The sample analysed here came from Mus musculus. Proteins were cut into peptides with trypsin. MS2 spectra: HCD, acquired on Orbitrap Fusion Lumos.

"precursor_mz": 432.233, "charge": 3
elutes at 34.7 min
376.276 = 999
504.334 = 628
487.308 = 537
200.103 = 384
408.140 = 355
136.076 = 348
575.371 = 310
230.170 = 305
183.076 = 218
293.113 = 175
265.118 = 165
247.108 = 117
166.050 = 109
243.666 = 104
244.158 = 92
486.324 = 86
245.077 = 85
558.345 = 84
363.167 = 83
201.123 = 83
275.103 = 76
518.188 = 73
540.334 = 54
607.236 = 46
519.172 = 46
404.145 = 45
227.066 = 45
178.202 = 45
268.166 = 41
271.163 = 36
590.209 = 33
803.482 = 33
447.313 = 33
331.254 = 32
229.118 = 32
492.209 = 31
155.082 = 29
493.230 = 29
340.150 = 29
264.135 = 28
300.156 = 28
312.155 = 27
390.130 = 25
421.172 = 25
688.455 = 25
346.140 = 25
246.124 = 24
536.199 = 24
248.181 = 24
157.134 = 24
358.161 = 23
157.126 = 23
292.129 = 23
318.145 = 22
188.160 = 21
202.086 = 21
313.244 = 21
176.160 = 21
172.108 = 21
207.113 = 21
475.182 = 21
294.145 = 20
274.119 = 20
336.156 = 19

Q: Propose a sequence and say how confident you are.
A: AQYEDIAQK(tmt), probability 0.99

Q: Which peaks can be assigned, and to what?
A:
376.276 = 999 y1
504.334 = 628 y2
487.308 = 537 y2-NH3
200.103 = 384 b2
408.140 = 355 internal YED
136.076 = 348 Imm-Y
575.371 = 310 y3
230.170 = 305 whole tag
183.076 = 218 b2-NH3
293.113 = 175 internal YE
265.118 = 165 internal YE-CO
247.108 = 117 ?
166.050 = 109 ?
243.666 = 104 ?
244.158 = 92 y2-NH3++
486.324 = 86 y2-H2O
245.077 = 85 internal ED
558.345 = 84 y3-NH3
363.167 = 83 b3
201.123 = 83 internal DI-CO
275.103 = 76 internal YE-H2O
518.188 = 73 ?
540.334 = 54 ?
607.236 = 46 b5
519.172 = 46 ?
404.145 = 45 ?
227.066 = 45 internal ED-H2O
178.202 = 45 ?
268.166 = 41 ?
271.163 = 36 ?
590.209 = 33 b5-NH3
803.482 = 33 y5
447.313 = 33 ?
331.254 = 32 ?
229.118 = 32 internal DI
492.209 = 31 b4
155.082 = 29 ?
493.230 = 29 ?
340.150 = 29 internal EDI-H2O
264.135 = 28 internal QY-CO
300.156 = 28 internal DIA
312.155 = 27 ?
390.130 = 25 internal YED-H2O
421.172 = 25 internal QYE
688.455 = 25 y4
346.140 = 25 b3-NH3
246.124 = 24 ?
536.199 = 24 internal QYED
248.181 = 24 ?
157.134 = 24 ?
358.161 = 23 internal EDI
157.126 = 23 ?
292.129 = 23 internal QY
318.145 = 22 ?
188.160 = 21 ?
202.086 = 21 ?
313.244 = 21 ?
176.160 = 21 ?
172.108 = 21 a2
207.113 = 21 ?
475.182 = 21 b4-NH3
294.145 = 20 ?
274.119 = 20 ?
336.156 = 19 ?

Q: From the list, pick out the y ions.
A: y1, y2, y3, y4 and y5.

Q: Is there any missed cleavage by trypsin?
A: None present.

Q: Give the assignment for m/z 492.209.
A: m/z: 492.209 | Ion: b4 | Description: the first 4 residues (AQYE), charge 1+